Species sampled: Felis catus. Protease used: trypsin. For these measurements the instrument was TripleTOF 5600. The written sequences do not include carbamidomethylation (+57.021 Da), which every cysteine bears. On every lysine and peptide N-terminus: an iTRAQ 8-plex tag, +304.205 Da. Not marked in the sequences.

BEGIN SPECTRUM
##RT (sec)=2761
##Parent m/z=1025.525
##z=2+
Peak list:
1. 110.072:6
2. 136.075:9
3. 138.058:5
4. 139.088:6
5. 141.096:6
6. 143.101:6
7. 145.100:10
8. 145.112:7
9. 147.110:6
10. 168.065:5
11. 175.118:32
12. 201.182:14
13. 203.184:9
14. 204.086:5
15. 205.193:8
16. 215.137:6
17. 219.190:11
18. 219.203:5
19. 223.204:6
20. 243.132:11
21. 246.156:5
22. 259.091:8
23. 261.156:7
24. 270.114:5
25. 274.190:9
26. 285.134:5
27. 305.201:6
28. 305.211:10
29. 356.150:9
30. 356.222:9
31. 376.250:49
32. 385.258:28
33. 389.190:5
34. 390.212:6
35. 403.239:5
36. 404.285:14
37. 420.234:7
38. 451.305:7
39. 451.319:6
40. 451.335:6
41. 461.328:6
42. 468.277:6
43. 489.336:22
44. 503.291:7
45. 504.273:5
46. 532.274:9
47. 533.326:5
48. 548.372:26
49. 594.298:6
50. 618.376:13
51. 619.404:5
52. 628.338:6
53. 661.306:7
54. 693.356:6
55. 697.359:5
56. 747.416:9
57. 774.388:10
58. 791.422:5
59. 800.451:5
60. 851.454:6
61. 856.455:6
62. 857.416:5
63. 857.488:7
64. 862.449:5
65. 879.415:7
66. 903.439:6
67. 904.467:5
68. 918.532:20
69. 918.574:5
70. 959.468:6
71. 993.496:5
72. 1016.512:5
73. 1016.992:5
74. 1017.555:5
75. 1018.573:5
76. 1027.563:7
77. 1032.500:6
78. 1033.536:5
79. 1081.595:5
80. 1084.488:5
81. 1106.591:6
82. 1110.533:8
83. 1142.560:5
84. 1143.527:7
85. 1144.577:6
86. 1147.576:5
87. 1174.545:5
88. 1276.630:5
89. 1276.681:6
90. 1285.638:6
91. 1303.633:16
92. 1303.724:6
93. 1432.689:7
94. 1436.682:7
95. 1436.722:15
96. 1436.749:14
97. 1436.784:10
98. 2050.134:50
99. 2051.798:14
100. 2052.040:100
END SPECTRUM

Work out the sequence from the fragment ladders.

The uncharged mass of the precursor at m/z 1025.525 (2+) is 2049.035 Da.

y ladder from the C-terminus, baseline water + proton = 19.018:
y1 175.118: +156.100 = R
y2 274.190: +99.072 = V
y4 532.274: +258.084 = perhaps E + E
y5 661.306: +129.032 = E
y6 774.388: +113.082 = L/I
y7 903.439: +129.051 = E
y8 1032.500: +129.061 = E
y(n) 1432.689: +400.189 = a stretch that the mass alone does not identify
What remains between the final y ion and the whole peptide (MH+)? 617.35 = a stretch that the mass alone does not identify

Starting from a proton (1.007), the b series reads from the N-terminus:
b1 376.250: +375.243 = A with the terminal +304.21
b2 489.336: +113.086 = L/I
b3 618.376: +129.040 = E
b4 747.416: +129.040 = E
b(n) 1018.573: +271.157 = a stretch that the mass alone does not identify

These steps get as far as ALEE[271.157]EELE[258.084]VR, leaving the gaps open. Mass does not tell L from I, so L stands for either.

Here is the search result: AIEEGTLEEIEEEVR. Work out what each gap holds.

271.157: GTL, 271.153 by calculation
258.084: EE, 258.085 by calculation
Peptide mass: 2049.042 Da (calculated).

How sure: confident, 99%
Marked peaks:
| m/z | ion |
|---|---|
| 376.250 | b1 |
| 175.118 | y1 |
| 489.336 | b2 |
| 1303.633 | y11 |
| 618.376 | b3 |
| 305.211 | tag ion |
| 774.388 | y6 |
| 532.274 | y4 |
| 747.416 | b4 |
| 274.190 | y2 |
| 1432.689 | y12 |
| 661.306 | y5 |
| 1276.681 | b9 |
| 1285.638 | y11-H2O |
| 903.439 | y7 |
| 1032.500 | y8 |
| 1016.512 | precursor-H2O++ |
| 1018.573 | b7 |